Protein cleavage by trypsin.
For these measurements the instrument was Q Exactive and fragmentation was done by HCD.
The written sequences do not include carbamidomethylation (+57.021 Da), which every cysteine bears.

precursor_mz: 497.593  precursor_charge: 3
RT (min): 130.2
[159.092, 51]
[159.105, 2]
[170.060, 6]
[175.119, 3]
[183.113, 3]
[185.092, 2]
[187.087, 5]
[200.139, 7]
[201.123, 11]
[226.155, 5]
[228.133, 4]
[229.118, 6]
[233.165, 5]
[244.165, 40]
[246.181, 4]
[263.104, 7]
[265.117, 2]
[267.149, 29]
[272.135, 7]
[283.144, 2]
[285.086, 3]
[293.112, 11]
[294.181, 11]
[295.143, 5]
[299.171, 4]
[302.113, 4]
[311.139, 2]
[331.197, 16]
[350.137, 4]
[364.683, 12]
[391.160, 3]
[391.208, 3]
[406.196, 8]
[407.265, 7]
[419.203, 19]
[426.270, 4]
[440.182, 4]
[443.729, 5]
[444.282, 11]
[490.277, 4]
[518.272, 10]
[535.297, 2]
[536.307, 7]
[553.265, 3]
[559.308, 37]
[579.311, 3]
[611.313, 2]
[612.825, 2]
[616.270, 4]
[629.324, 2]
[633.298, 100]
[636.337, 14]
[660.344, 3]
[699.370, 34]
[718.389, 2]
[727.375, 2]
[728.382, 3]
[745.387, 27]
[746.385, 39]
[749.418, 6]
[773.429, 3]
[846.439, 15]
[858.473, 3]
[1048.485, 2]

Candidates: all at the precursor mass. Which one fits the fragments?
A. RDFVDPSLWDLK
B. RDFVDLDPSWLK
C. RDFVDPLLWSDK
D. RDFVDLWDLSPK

Option D, RDFVDLWDLSPK. Totals of matched b and y ions: 5 for A, 7 for B, 5 for C and 11 for D.

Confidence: confident
Fragment assignments: 244.165 (y2), 331.197 (y3), 444.282 (y4), 559.308 (y5), 745.387 (y6), 858.473 (y7), 272.135 (b2), 419.203 (b3), 518.272 (b4), 633.298 (b5), 746.385 (b6), 226.155 (y2-18), 426.270 (y4-18), 727.375 (y6-18), 616.270 (b5-17), 391.208 (a3), 490.277 (a4), 718.389 (a6), 183.113 (int. LS-18), 185.092 (int. SP), 201.123 (int. LS), 229.118 (int. DL), 263.104 (int. DF), 302.113 (int. WD), 159.092 (imm. W)